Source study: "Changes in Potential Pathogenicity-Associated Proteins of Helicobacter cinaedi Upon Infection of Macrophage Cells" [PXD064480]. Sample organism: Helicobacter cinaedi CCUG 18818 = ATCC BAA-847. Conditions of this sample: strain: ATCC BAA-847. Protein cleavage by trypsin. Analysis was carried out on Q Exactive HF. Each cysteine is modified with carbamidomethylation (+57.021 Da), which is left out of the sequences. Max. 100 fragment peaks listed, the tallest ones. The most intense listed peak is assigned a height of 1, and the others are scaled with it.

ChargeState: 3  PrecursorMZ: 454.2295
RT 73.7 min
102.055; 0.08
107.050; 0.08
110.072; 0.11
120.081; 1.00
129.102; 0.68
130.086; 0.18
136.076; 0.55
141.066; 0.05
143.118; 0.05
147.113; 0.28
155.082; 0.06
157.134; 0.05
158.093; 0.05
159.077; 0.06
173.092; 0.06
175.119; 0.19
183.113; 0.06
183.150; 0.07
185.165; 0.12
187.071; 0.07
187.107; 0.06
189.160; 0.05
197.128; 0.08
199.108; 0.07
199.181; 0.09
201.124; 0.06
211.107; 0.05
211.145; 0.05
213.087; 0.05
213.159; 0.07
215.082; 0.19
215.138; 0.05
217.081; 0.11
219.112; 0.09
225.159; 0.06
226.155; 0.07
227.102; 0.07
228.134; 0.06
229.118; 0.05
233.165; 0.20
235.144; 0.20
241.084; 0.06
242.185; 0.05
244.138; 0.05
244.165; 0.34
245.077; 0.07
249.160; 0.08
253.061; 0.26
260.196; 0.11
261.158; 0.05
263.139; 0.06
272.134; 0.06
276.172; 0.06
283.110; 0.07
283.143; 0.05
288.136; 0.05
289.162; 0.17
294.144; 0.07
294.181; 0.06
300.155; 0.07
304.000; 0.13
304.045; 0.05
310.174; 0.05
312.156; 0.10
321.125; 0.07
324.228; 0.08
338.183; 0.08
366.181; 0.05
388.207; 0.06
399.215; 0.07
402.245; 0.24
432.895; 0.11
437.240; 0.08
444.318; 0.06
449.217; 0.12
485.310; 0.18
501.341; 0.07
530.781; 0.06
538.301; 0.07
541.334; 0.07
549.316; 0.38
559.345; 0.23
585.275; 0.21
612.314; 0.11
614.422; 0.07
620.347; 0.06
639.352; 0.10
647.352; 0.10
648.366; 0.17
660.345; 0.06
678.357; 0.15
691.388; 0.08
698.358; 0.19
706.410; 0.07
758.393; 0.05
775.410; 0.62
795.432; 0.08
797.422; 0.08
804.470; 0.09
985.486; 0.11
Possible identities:
  M[Oxidation]YFKPEFLNR, high, 99%
Modified residues: oxidation on M1; Share of listed intensity explained: 33%; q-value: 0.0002; From protein: Chaperone protein ClpB (clpA, A0AAI8MLV8); Protein positions: 746-755; Neutral mass: 1359.667 Da
Ions assigned: 102.055 (immonium E) | 120.081 (immonium F) | 136.076 (immonium Y) | 158.093 (y1-NH3) | 175.119 (y1) | 272.134 (y2-NH3) | 283.110 (a2) | 289.162 (y2) | 388.207 (y6²⁺) | 402.245 (y3) | 432.895 (precursor-CH4SO³⁺) | 549.316 (y4) | 585.275 (b9-NH3²⁺) | 660.345 (y5-H2O) | 678.357 (y5) | 775.410 (y6)